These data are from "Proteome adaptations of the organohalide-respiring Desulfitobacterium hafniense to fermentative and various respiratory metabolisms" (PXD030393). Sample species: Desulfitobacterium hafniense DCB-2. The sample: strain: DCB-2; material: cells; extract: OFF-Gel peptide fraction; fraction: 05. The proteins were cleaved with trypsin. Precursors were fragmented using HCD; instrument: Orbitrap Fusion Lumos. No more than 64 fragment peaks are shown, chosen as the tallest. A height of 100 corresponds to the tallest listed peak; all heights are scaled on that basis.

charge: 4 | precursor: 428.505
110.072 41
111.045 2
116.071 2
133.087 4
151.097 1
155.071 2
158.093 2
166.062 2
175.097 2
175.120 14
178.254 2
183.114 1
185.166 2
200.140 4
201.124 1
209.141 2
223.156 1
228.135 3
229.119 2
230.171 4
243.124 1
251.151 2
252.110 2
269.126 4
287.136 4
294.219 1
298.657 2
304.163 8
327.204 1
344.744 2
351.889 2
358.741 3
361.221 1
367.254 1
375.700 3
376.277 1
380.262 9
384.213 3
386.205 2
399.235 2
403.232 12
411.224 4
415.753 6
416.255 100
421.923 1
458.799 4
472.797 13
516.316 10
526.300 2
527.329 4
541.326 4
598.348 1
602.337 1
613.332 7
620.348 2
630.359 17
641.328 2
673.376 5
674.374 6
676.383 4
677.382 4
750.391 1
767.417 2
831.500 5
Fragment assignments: y1 +R at 175.120, y2 +E at 304.163, y3 +V at 403.232, y4 +L at 516.316, y5 +N at 630.359, y6 +H at 767.417, y6 2+ at 384.213, b1 2+ +[TMT6plex]-K[TMT6plex] at 294.219, b2 2+ +E at 358.741, b3 +D at 831.500, b3 2+ at 416.255, b4 2+ +I at 472.797, b5 2+ +H at 541.326, b5 3+ at 361.221, b6 2+ +N at 598.348, b6 3+ at 399.235, y1-NH3 at 158.093, y2-NH3 at 287.136, y3-NH3 at 386.205, y5-NH3 at 613.332, y6-NH3 at 750.391, y6-NH3 2+ at 375.700, int NL-CO at 200.140, int DI-CO at 201.124, int IH-CO at 223.156, int NL at 228.135, int DI at 229.119, int IH at 251.151, int HN at 252.110, int NLV at 327.204, imm H at 110.072, whole tag at 230.171
Proposed sequence: [TMT6plex]-K[TMT6plex]EDIHNLVER, probability 0.99
Chemical formula: C69[13C]8H129N19[15N]2O22; Theoretical neutral mass: 1709.9830 Da; Explained intensity: 76%; Bond coverage: 9 of 9; Source protein: DUF2281 domain-containing protein (Dhaf_3698, B8FR27); Taxon: Desulfitobacterium hafniense; Neutral mass: 1709.991 Da; Residues the ladder does not order: none